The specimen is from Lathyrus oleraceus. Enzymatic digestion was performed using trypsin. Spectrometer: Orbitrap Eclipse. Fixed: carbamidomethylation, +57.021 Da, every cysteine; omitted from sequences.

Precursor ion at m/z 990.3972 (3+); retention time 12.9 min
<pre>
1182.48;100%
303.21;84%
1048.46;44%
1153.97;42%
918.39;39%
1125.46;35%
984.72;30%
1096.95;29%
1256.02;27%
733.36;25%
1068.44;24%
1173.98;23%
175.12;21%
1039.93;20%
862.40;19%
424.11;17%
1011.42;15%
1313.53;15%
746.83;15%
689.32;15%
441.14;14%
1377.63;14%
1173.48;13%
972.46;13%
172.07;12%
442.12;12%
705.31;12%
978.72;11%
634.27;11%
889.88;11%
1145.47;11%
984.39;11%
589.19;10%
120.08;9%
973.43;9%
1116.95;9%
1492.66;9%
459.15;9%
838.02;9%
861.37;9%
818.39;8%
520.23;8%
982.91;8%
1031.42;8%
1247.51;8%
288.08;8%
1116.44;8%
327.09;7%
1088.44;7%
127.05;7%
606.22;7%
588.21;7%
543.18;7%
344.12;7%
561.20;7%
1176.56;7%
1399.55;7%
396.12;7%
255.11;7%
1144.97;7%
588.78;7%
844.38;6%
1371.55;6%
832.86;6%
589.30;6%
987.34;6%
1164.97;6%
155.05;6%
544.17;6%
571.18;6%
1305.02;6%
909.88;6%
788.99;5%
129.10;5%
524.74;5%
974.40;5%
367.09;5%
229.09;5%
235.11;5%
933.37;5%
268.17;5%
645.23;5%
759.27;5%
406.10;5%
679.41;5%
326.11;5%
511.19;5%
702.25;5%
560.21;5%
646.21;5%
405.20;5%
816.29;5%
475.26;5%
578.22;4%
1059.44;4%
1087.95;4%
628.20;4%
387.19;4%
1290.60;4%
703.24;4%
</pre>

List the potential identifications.
GNGDDFGGGGGGGEGGGGDDSNKGEEGSNGDKR
Posterior probability: 99%

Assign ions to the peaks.
1182.48 = y27^2 | 303.21 = y2 | 1048.46 = y10 | 1153.97 = y26^2 | 918.39 = y19^2 | 1125.46 = y25^2 | 984.72 = parent-17^3 | 1096.95 = y24^2 | 1256.02 = y28^2 | 733.36 = y7 | 1068.44 = y23^2 | 1173.98 = y27-17^2 | 175.12 = y1 | 1039.93 = y22^2 | 862.40 = y8 | 1011.42 = y21^2 | 1313.53 = y29^2 | 746.83 = y14^2 | 689.32 = y13^2 | 441.14 = b5-18 | 1377.63 = y13 | 1173.48 = y27-18^2 | 172.07 = b2 | 442.12 = b5-17 | 889.88 = y18^2 | 1145.47 = y26-17^2 | 984.39 = parent-18^3 | 589.19 = b6-17 | 120.08 = immonium F | 973.43 = y9-18 | 1116.95 = y25-17^2 | 1492.66 = y14 | 459.15 = b5 | 861.37 = y17^2 | 982.91 = y20^2 | 1247.51 = y28-17^2 | 288.08 = int GDD | 327.09 = b4-17 | 1088.44 = y24-17^2 | 606.22 = b6 | 588.21 = b6-18 | 344.12 = b4 | 1176.56 = y11 | 1399.55 = y31^2 | 1144.97 = y26-18^2 | 588.78 = y11^2 | 832.86 = y16^2 | 589.30 = y5 | 155.05 = b2-17 | 1305.02 = y29-17^2 | 909.88 = y19-17^2 | 524.74 = y10^2 | 229.09 = b3 | 933.37 = y31^3 | 645.23 = b7-18 | 759.27 = b9-18 | 326.11 = b4-18 | 702.25 = b8-18 | 646.21 = b7-17 | 816.29 = b10-18 | 475.26 = y4 | 578.22 = a6 | 1059.44 = y23-18^2 | 1087.95 = y24-18^2 | 1290.60 = y12 | 703.24 = b8-17